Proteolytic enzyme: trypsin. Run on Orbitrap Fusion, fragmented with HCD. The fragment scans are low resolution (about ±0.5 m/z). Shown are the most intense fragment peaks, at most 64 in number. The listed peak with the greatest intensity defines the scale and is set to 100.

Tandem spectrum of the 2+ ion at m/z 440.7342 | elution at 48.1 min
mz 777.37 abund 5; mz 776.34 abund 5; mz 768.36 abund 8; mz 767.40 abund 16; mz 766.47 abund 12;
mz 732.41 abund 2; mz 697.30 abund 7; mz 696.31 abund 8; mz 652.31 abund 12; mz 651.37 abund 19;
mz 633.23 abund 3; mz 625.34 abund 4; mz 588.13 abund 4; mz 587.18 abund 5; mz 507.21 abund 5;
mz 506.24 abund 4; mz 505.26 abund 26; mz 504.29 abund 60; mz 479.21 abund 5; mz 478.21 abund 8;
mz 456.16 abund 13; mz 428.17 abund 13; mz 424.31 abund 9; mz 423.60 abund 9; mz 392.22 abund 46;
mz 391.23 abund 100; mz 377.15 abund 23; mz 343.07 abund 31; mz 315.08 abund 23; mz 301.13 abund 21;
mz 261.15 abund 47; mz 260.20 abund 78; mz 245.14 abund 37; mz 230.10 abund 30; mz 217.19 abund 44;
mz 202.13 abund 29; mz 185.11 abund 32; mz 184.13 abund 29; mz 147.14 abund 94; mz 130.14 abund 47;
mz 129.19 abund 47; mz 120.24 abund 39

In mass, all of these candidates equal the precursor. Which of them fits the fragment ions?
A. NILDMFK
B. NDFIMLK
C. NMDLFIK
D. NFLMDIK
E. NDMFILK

B

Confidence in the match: fairly high
Also possible: NDFIMIK (very low)
Labelled peaks (top candidate): imm F (120.24), y1-H2O (129.19), y1 (147.14), a2 (202.13), b2 (230.10), y2 (260.20), b3 (377.15), y3 (391.23), y4 (504.29), y4 iso1 (505.26), y5 (651.37), y6 (766.47)